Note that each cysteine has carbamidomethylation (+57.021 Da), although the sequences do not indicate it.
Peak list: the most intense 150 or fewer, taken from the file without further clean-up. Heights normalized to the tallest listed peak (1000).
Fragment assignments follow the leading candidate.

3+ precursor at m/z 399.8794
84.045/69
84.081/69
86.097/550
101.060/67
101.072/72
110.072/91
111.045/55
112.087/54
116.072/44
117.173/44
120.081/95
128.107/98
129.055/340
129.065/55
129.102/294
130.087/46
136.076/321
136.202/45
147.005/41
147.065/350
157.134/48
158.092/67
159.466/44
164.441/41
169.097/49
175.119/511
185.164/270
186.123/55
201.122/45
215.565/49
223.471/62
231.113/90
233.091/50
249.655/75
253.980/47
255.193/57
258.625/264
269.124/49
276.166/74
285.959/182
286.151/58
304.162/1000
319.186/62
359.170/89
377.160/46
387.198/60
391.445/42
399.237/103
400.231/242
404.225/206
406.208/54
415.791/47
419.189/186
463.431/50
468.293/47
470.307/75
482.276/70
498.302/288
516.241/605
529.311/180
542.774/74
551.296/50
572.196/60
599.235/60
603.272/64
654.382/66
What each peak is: 175.119 -> y1 +R | 304.162 -> y2 +E | 419.189 -> y3 +D | 516.241 -> y4 +P | 258.625 -> y4++ | 603.272 -> y5 +S | 542.774 -> y9++ | 498.302 -> b4 | 249.655 -> b4++ | 158.092 -> y1-NH3 | 286.151 -> y2-H2O | 185.164 -> a2 | 470.307 -> a4 | 482.276 -> int VREP | 84.045 -> imm. E-H2O | 86.097 -> imm. L/I | 112.087 -> imm. R-NH3
Best candidate: LVREPSPDER - very strong, 99%
Mods: none; Elemental formula: C50H84N16O18; Theoretical neutral mass: 1196.6149 Da; Precursor mass error: +1.2 ppm; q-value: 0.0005; Residues whose order the peaks leave open: V2-E4

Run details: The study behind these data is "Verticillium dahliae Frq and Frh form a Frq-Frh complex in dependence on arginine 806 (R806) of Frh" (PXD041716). Source species: Verticillium dahliae JR2. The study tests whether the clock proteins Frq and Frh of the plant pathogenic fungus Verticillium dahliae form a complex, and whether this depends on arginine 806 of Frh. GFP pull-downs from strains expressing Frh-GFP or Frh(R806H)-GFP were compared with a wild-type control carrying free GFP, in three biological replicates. Sample details: strain: JR2; material: mycelium; medium: simulated xylem medium; time: 2 days; extract: GFP pull-down eluate. The enzyme used for digestion was trypsin. The experiment used Q Exactive HF as its mass spectrometer. The peak lists were processed by MaxQuant, which moves fragments of known charge to their 1+ m/z.